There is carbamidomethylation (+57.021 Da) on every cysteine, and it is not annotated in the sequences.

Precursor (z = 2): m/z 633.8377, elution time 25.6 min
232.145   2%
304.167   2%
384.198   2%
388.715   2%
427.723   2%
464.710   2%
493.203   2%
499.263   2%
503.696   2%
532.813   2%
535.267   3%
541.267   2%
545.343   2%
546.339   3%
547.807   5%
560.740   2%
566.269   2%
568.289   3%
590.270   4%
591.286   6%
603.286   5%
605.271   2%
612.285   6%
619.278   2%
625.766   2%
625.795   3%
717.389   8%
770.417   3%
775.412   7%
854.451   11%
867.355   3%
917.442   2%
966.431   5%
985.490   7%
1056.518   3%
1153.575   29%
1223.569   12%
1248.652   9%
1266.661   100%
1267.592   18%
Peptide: IPAMHGDVTGLR
How sure: low, 50%
Competing matches: LPAMHGDVTGLR (low, 50%)
Precursor neutral mass: 1265.661 Da
Ion assignments under the best match: y8^2+ (427.723); y5 (545.343); y11-H2O^2+ (568.289); y7 (717.389); y8 (854.451); y9 (985.490); y10 (1056.518); y11 (1153.575); p (1266.661)

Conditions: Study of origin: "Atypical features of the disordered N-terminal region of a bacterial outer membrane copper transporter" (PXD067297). Sample from Caulobacter vibrioides NA1000. The sample: strain: NA1000; medium: PYE. Proteolytic enzyme: trypsin. Which instrument? timsTOF Pro.